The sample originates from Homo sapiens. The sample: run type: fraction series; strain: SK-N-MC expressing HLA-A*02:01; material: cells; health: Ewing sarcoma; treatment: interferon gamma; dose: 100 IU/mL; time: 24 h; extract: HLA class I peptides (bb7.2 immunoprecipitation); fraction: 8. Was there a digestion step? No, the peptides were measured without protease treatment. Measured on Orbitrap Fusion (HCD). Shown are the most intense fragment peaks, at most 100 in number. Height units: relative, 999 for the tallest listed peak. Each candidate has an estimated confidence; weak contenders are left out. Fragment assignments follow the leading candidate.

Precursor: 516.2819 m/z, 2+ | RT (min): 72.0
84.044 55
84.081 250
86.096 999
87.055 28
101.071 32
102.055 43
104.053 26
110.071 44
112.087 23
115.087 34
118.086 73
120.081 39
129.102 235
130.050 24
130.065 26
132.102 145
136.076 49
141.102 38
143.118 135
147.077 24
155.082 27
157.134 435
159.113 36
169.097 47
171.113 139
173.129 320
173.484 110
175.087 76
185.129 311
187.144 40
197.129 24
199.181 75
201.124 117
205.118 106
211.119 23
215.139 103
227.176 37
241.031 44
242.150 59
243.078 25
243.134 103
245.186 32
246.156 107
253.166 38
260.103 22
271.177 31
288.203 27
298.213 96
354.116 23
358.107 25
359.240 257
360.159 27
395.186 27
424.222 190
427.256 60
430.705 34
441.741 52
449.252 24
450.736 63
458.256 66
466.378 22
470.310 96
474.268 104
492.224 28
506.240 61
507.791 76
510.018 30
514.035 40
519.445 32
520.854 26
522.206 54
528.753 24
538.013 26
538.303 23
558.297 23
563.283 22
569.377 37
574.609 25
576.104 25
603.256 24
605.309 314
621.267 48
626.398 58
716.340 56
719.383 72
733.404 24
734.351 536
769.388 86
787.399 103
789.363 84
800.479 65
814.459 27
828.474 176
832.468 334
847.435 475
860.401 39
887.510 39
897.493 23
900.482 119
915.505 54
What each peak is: 84.044 Imm-E-H2O | 86.096 Imm-L/I | 102.055 Imm-E | 104.053 Imm-M | 112.087 Imm-R-NH3 | 132.102 y1 | 157.134 a2 | 185.129 b2 | 199.181 int. LL-CO | 215.139 int. LE-CO | 227.176 int. LL | 243.134 int. LE | 271.177 y2-NH3 | 288.203 y2 | 298.213 b3 | 359.240 y3 | 424.222 y7^2 | 427.256 b4 | 450.736 b8^2 | 474.268 y4 | 558.297 b5 | 605.309 y5 | 716.340 y6-H2O | 734.351 y6 | 847.435 y7
Suggested sequence: ALLEMDARL (0.99)
Formula: C44H78N12O14S
Calculated monoisotopic mass: 1030.5481 Da
Precursor error: +1.1 ppm
Bonds covered: 7 of 8
Taxon: Homo sapiens